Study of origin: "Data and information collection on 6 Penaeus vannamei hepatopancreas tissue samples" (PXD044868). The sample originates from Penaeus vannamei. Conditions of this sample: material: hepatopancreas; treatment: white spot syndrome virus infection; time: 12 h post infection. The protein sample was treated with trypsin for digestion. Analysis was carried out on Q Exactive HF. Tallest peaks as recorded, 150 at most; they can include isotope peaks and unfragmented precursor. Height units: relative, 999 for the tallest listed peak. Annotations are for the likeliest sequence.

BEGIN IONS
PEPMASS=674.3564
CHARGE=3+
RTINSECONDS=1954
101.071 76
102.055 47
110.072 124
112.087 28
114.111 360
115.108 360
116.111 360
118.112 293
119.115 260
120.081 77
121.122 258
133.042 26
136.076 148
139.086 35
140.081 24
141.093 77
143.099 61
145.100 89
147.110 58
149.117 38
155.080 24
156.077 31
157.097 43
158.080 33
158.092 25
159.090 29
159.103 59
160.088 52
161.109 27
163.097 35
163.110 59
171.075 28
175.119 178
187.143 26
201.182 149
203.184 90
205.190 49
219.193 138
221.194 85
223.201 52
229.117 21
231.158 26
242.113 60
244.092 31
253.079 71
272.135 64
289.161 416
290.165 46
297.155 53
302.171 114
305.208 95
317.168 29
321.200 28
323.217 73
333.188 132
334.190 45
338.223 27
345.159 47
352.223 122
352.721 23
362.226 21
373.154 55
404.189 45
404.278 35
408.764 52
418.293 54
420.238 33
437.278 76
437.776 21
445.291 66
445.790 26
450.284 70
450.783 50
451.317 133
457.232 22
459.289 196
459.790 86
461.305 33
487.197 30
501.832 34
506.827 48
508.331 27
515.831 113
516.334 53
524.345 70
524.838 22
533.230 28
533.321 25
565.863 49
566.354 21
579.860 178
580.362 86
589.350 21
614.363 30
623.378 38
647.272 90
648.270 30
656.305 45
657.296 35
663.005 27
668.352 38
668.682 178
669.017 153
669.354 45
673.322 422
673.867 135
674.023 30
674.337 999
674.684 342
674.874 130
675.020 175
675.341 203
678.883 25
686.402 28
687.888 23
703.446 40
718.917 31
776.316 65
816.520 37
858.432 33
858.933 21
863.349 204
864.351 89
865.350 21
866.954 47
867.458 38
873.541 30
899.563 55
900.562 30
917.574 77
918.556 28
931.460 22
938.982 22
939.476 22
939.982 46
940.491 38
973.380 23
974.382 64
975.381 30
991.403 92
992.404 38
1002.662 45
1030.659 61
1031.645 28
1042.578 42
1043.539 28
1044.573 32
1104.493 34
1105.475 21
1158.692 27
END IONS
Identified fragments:
m/z 101.07: imm(Q)
m/z 102.06: imm(E)
m/z 112.09: imm(R-NH3)
m/z 114.11: reporter
m/z 115.11: reporter
m/z 116.11: reporter
m/z 118.11: reporter
m/z 119.12: reporter
m/z 121.12: reporter
m/z 158.09: y1-NH3
m/z 175.12: y1
m/z 231.16: b1 2+
m/z 244.09: int(EN)
m/z 272.14: y2-NH3
m/z 289.16: y2
m/z 290.17: y2 iso1
m/z 352.22: b3 2+
m/z 352.72: b3 2+ iso1
m/z 404.19: y3
m/z 408.76: b4 2+
m/z 450.28: b5-H2O 2+
m/z 450.78: b5-H2O 2+ iso1
m/z 459.29: b5 2+
m/z 459.79: b5 2+ iso1
m/z 487.20: y8-H2O 2+
m/z 506.83: b6-H2O 2+
m/z 515.83: b6 2+
m/z 516.33: b6 2+ iso1
m/z 533.23: y4
m/z 579.86: b7 2+
m/z 580.36: b7 2+ iso1
m/z 614.36: b8-H2O 2+
m/z 623.38: b8 2+
m/z 647.27: y5
m/z 648.27: y5 iso1
m/z 668.35: p-H2O 3+
m/z 668.68: p-NH3 3+
m/z 669.02: p-NH3 3+ iso1
m/z 669.35: p-NH3 3+ iso2
m/z 678.88: b9-H2O 2+
m/z 686.40: b3-NH3
m/z 687.89: b9 2+
m/z 703.45: b3
m/z 776.32: y6
m/z 816.52: b4
m/z 858.43: b12-NH3 2+
m/z 858.93: b12-NH3 2+ iso1
m/z 863.35: y7
m/z 864.35: y7 iso1
m/z 865.35: y7 iso2
m/z 866.95: b12 2+
m/z 867.46: b12 2+ iso1
m/z 899.56: b5-H2O
m/z 900.56: b5-H2O iso1
m/z 917.57: b5
m/z 974.38: y8-NH3
m/z 975.38: y8-NH3 iso1
m/z 991.40: y8
m/z 992.40: y8 iso1
m/z 1002.66: a6
m/z 1030.66: b6
m/z 1104.49: y9
Possible sequences:
* (itraq8)-RIELTIQSENEDNR (confident)
Mods: an iTRAQ 8-plex tag on the N-terminus
Molecular formula: C76[13C]7H141N26[15N]O31
Mass error: -0.9 ppm
Matched intensity: 48%
Cleavages seen: 12 of 13
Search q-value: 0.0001
Protein match: Valine--tRNA ligase (C7M84_003401, A0A423TN50)
Peptide ends: one end was not made by the enzyme